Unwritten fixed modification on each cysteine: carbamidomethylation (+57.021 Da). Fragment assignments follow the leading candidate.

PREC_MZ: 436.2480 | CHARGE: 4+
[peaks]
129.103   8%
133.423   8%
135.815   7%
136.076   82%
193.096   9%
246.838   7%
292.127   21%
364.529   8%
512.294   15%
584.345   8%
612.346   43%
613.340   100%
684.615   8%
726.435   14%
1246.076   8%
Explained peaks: [(136.076, "immonium Y"), (292.127, "internal-AGY"), (512.294, "y4"), (612.346, "b5"), (613.340, "y5"), (726.435, "y6")]
Putative peptide: VLRNELAGYITSHLR
Assignment confidence: 0.90
Lower-ranked matches: none in contention
Mods: none | Calculated monoisotopic mass: 1740.9635 Da | Precursor mass error: -0.3 ppm | Explained intensity: 79% | Taxon: Nitrososphaera viennensis | Precursor neutral mass: 1740.963 Da

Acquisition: Sampled organism(s): Nitrososphaera viennensis EN76. Recorded for this sample: strain: EN76; material: cells; treatment: copper limitation (TETA chelator); time: 13 days; extract: TRIzol protein extract. The protease used was trypsin. The peptides were measured on Q Exactive Plus. Fragments with a clear isotope pattern were recalculated as singly charged ions.